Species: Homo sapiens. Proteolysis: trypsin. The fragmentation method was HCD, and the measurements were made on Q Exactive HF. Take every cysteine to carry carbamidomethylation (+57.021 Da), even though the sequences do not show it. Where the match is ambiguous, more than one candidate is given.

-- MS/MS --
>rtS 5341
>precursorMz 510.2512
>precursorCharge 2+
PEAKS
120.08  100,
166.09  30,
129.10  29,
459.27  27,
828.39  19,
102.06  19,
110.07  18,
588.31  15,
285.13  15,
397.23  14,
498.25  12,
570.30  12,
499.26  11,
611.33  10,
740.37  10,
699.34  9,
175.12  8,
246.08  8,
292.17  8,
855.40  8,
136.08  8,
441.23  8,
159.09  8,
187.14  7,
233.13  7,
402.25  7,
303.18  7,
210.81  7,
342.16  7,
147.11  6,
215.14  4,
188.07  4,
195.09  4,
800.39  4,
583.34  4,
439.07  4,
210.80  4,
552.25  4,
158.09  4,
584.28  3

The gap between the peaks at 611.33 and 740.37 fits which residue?
Gap of 129.04 observed, consistent with residue mass 129.04 for glutamate (E).

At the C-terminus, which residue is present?
Phenylalanine, written F.

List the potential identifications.
* GVFHGIENF	confident

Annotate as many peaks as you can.
E immonium	102.06
H immonium	110.07
F immonium	120.08
a2	129.10
y1	166.09
int(HG)	195.09
int(FH)	285.13
int(FHG)	342.16
b4	441.23
b5	498.25
a6	583.34
b6	611.33
b7	740.37

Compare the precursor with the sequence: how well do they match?
Calculation gives m/z 510.2509, hence an error of +0.6 ppm.

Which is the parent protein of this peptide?
Glutamate dehydrogenase 2, mitochondrial (GLUD2, P49448), residues 275 to 283; it is shared, with other genes numbering 1.

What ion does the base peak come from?
The peak at m/z 120.08 comes from F immonium, that is, the immonium ion of phenylalanine.

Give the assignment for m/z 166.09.
mz=166.09; ion=y1; description=the last residue (F), charge 1+